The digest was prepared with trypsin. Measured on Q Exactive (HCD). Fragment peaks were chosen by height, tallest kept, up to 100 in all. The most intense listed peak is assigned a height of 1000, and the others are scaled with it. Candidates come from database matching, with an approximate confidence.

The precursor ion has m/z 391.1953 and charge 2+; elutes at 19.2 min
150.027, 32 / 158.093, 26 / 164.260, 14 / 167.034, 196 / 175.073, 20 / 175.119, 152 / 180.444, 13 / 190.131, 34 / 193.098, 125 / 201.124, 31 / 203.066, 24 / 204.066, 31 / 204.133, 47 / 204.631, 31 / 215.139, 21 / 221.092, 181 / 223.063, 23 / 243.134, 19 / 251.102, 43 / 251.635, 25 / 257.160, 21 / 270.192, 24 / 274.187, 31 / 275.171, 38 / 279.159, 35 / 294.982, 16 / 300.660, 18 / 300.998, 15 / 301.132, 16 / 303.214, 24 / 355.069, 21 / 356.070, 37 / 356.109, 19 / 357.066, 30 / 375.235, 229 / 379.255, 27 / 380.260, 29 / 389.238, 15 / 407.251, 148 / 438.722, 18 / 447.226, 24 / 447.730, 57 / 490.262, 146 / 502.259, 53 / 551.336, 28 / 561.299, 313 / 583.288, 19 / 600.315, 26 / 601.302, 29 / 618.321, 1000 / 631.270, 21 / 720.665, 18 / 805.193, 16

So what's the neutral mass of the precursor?
Evaluating 2 × (m/z − 1.00728) gives 780.376 Da.

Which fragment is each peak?
y(1)+ +R: 175.12
y(2)+ +V: 274.19
y(3)+ +T: 375.24
y(4)+ +D: 490.26
y(5)+ +A: 561.30
y(6)+ +G: 618.32
b(2)+ +YG: 221.09
y(1)-NH3+: 158.09
y(2)-NH3+: 257.16
y(6)-H2O+: 600.32
y(6)-H2O++: 300.66
a(2)+: 193.10
int TV: 201.12

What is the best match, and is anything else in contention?
YGADTVR
Confidence: 99%

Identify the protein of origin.
Leucine--tRNA ligase subunit beta (leuS', O67646), residues 63 to 69.

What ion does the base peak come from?
m/z 618.321 is y(6)+: the last 6 residues (GADTVR), charge 1+.

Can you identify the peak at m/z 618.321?
Ion: y(6)+. m/z: 618.321. Corresponds to the last 6 residues (GADTVR), charge 1+.